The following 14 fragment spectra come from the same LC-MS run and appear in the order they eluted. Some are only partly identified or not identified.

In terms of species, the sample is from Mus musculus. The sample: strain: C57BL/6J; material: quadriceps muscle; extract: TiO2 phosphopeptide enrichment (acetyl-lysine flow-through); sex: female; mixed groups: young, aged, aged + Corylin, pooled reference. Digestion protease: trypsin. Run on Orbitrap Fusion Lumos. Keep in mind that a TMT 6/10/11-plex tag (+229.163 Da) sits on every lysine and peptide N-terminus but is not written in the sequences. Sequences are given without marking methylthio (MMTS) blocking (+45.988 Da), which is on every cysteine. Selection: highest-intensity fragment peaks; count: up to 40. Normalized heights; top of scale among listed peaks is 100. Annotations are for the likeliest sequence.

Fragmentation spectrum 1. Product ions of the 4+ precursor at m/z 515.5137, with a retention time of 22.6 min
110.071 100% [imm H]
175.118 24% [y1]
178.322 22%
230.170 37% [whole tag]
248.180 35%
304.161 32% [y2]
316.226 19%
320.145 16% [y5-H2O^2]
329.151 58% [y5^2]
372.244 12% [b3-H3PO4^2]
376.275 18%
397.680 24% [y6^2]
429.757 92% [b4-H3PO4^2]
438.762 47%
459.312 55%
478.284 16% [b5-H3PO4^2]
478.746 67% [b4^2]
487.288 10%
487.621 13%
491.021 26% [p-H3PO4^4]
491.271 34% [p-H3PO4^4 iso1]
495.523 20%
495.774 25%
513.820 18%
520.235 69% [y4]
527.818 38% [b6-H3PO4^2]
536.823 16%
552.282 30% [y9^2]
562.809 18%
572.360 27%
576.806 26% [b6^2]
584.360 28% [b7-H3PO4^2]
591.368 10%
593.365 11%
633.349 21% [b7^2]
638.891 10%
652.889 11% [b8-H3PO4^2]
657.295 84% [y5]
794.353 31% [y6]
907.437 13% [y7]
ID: S[+79.9663]KSDPVLHHSEER (65%); SKS[+79.9663]DPVLHHSEER (35%)
Observed mass: 2058.026 Da

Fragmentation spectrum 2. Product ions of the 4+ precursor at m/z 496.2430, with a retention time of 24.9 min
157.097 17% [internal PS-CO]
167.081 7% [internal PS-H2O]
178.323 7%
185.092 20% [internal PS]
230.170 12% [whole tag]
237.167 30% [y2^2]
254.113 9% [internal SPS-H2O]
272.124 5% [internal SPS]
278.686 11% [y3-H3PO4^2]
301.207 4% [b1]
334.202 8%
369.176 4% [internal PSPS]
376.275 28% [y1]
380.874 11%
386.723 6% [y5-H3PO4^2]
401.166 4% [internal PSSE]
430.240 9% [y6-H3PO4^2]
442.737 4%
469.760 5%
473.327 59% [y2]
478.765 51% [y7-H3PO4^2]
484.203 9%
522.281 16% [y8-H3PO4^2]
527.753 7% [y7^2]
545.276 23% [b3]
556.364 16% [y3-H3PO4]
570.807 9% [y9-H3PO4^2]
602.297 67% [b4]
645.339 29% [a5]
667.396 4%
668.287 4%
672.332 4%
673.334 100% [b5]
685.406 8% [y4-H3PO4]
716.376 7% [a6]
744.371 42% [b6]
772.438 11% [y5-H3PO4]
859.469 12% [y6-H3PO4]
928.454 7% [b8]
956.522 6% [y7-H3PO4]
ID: AEDGAAPSPSSET[+79.9663]PK (98%)
PTMs: phosphorylation on T13
Observed mass: 1980.943 Da

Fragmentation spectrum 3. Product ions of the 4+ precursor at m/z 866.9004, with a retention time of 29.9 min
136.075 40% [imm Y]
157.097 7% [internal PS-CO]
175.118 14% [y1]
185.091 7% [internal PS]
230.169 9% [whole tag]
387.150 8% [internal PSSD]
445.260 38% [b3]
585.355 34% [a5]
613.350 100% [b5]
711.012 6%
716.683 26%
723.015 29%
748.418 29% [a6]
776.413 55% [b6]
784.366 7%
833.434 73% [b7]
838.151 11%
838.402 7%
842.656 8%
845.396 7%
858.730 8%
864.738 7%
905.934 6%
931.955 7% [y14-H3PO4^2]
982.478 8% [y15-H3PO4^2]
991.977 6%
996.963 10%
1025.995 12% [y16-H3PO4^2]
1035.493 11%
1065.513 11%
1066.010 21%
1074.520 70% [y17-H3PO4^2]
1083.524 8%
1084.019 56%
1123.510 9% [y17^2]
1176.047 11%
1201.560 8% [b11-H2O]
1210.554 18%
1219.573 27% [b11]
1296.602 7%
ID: TGGPAYGPSSDPSTAS[+79.9663]ETESEKREESNR (30%); TGGPAYGPSSDPSTASETESEKREES[+79.9663]NR (20%); TGGPAYGPSSDPSTASETES[+79.9663]EKREESNR (20%); TGGPAYGPSSDPSTASET[+79.9663]ESEKREESNR (10%)
Observed mass: 3463.572 Da

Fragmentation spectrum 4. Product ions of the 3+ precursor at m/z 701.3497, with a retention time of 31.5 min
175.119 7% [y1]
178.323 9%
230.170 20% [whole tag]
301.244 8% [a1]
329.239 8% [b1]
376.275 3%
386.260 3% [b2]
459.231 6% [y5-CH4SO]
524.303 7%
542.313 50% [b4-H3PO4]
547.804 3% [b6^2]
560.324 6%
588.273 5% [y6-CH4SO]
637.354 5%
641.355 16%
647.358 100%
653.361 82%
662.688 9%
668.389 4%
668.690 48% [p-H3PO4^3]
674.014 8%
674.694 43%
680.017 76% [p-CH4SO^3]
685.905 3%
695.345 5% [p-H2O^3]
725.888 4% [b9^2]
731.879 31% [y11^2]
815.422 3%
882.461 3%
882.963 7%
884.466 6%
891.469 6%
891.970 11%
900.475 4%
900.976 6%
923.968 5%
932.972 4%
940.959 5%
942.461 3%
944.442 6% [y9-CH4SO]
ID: VGSS[+79.9663]PKNLEEGGSM[+15.9949]R (70%); VGS[+79.9663]SPKNLEEGGSM[+15.9949]R (10%); VGSSPKNLEEGGS[+79.9663]M[+15.9949]R (10%)
Observed mass: 2101.027 Da

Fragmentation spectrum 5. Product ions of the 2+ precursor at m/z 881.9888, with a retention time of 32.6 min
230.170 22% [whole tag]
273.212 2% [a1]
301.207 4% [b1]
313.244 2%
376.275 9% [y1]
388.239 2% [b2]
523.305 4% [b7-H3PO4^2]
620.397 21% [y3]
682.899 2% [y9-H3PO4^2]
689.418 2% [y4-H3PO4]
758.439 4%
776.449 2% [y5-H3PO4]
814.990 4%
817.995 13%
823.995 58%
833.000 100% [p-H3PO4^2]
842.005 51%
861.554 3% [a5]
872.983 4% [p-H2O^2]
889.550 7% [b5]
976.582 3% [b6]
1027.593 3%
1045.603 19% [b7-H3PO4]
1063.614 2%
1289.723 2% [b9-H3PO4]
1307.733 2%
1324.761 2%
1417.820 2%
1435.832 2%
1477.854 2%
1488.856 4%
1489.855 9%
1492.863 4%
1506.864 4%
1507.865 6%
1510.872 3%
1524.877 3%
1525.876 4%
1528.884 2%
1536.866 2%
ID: ASSGKSS[+79.9663]PFK (99%)
PTMs: phosphorylation on S7
Observed mass: 1761.963 Da

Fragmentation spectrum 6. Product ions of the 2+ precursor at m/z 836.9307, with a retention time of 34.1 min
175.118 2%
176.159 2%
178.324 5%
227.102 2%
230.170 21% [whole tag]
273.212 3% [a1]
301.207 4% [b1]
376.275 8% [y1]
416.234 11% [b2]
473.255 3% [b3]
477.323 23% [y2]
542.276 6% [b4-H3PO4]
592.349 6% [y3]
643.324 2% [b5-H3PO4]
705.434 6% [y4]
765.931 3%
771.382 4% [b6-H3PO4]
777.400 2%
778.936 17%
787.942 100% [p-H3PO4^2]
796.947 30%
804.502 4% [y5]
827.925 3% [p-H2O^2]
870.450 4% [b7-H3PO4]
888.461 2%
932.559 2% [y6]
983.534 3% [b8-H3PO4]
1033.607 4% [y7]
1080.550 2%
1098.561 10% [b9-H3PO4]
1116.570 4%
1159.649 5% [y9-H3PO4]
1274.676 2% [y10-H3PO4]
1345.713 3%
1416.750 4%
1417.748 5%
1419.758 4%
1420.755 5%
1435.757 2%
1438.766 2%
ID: ADGS[+79.9663]TQVIDTK (99%)
PTMs: phosphorylation on S4
Observed mass: 1671.847 Da

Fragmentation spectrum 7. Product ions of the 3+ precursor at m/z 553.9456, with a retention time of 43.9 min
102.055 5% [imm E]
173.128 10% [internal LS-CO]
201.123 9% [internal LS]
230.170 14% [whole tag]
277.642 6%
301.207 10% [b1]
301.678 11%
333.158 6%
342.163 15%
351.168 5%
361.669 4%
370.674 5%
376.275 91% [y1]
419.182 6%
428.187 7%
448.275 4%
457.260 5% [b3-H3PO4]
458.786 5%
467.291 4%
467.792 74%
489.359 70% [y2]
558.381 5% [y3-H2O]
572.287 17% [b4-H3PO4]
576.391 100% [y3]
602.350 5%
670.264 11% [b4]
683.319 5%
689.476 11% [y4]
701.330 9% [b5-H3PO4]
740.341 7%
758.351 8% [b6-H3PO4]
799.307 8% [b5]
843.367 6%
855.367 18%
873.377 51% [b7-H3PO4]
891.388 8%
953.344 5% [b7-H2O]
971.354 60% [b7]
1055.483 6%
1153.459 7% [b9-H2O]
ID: AS[+79.9663]SDEGDLSLK (55%); ASS[+79.9663]DEGDLSLK (45%)
Observed mass: 1658.815 Da

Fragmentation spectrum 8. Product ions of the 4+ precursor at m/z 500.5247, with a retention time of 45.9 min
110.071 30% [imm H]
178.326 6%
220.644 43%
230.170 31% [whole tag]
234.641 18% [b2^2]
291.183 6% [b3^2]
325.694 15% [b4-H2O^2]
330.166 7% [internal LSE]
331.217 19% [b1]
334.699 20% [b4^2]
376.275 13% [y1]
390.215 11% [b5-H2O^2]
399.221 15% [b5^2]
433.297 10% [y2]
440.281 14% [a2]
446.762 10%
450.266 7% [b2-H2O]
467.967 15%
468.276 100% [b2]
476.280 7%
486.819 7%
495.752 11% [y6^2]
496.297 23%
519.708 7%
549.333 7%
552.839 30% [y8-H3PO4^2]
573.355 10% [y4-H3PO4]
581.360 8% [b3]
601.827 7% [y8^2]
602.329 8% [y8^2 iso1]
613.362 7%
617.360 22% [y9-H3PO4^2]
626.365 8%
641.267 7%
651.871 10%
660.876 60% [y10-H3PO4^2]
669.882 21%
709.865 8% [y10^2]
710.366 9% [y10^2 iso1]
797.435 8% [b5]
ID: THLSELVYRAS[+79.9663]GK (99%)
PTMs: phosphorylation on S11
Observed mass: 1998.070 Da

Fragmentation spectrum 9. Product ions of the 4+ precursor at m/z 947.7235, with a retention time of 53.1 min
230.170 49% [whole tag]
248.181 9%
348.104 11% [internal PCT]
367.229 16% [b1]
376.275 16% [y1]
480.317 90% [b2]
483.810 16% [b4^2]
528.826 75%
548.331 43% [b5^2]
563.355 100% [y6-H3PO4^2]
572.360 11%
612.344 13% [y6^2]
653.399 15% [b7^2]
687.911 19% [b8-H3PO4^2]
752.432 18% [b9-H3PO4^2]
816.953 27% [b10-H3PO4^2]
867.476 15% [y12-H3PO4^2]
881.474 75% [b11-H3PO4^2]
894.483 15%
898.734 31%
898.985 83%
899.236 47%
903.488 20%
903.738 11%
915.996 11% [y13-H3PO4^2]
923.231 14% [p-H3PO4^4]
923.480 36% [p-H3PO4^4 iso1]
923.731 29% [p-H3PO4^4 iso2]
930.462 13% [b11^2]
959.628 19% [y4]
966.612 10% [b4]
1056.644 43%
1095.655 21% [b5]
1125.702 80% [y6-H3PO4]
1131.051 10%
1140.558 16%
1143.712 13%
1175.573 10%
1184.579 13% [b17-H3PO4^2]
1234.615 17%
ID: HIKEEPLS[+79.9663]EEEPCTSTAVPS[+79.9663]PEKK (95%)
PTMs: phosphorylation on S8 and phosphorylation on S20
Observed mass: 3786.865 Da

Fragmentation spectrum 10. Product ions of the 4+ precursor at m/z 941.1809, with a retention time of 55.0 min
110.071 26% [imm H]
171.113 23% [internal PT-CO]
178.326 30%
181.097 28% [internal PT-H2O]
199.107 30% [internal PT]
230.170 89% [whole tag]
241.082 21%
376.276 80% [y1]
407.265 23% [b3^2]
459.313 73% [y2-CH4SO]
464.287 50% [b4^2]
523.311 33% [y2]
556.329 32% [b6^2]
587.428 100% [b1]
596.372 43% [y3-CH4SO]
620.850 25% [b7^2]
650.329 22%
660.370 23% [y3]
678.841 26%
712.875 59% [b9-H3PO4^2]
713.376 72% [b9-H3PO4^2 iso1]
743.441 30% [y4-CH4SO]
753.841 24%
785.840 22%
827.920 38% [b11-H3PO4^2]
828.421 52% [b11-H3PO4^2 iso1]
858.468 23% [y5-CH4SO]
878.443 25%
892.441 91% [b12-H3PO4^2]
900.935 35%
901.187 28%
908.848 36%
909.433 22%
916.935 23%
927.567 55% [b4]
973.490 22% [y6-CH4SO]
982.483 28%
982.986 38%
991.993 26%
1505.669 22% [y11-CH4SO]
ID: KPENPSES[+79.9663]DTEEPTICGPTQDDFHM[+15.9949]K (85%)
PTMs: phosphorylation on S8 and oxidation on M25
Observed mass: 3760.694 Da

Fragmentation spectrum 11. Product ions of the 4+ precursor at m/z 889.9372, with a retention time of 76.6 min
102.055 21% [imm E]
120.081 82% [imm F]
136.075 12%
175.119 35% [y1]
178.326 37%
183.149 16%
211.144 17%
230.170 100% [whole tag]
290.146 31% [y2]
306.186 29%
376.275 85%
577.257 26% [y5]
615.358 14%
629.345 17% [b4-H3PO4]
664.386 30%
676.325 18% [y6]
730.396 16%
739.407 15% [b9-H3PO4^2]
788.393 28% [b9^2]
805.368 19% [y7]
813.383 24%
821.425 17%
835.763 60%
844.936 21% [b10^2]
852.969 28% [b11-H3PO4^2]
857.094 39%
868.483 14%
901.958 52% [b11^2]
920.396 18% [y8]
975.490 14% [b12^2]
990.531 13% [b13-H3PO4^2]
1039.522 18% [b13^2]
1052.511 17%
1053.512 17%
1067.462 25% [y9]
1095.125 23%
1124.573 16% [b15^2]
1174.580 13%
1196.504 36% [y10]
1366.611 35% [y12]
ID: TQS[+79.9663]TFKNTEINFQLGIEFDEVTADDR (55%); T[+79.9663]QSTFKNTEINFQLGIEFDEVTADDR (20%); TQST[+79.9663]FKNTEINFQLGIEFDEVTADDR (10%); TQSTFKNT[+79.9663]EINFQLGIEFDEVTADDR (10%)
Observed mass: 3555.720 Da

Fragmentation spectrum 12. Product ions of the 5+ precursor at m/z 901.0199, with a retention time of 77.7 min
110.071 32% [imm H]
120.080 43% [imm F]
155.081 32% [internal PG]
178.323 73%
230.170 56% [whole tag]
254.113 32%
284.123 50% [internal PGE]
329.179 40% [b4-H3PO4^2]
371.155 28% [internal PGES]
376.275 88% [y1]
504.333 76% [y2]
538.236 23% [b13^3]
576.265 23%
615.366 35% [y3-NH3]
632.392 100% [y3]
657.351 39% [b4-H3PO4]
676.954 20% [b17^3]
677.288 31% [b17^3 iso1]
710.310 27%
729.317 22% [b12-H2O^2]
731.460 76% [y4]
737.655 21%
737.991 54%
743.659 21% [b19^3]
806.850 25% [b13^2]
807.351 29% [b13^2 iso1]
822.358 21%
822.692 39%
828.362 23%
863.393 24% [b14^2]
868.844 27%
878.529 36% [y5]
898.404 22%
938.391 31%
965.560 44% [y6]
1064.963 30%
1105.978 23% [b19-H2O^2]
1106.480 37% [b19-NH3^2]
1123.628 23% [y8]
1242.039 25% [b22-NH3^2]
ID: SRDS[+79.9663]PTGSSGSFHLCPGVTPSSIVPGESCFSASFVQQK (85%)
PTMs: phosphorylation on S4
Observed mass: 4500.063 Da

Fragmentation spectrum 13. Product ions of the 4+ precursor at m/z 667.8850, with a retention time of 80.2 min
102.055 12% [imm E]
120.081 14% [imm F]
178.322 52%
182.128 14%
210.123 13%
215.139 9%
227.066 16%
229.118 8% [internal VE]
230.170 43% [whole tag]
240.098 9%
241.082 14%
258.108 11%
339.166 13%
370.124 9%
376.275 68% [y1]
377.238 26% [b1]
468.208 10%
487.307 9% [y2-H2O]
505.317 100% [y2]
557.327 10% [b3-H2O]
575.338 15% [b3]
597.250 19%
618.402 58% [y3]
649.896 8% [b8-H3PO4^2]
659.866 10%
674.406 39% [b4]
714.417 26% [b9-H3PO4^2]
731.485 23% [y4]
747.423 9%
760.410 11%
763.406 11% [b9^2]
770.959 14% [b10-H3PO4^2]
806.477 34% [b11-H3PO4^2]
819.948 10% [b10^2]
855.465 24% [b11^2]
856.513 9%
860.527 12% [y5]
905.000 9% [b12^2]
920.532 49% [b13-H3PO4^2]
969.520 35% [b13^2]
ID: FPTVPTKS[+79.9663]ELAVEILEK (60%); FPTVPT[+79.9663]KSELAVEILEK (35%)
Observed mass: 2667.511 Da

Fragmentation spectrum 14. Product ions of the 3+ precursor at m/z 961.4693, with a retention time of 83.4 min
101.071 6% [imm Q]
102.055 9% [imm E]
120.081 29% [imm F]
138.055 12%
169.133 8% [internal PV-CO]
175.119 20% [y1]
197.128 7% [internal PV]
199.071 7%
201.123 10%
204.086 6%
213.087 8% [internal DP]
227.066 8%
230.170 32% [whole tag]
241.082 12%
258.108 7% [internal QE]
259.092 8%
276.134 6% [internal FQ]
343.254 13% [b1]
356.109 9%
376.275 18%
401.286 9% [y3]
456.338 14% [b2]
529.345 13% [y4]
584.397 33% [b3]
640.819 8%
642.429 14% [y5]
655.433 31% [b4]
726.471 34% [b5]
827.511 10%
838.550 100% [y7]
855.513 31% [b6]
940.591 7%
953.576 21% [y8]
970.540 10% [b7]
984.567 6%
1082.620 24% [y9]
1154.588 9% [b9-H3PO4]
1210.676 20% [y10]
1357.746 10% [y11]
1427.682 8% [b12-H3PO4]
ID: LLQAAEDS[+79.9663]DGSEFQEDPVLQLLR (70%); LLQAAEDSDGS[+79.9663]EFQEDPVLQLLR (30%)
Observed mass: 2881.386 Da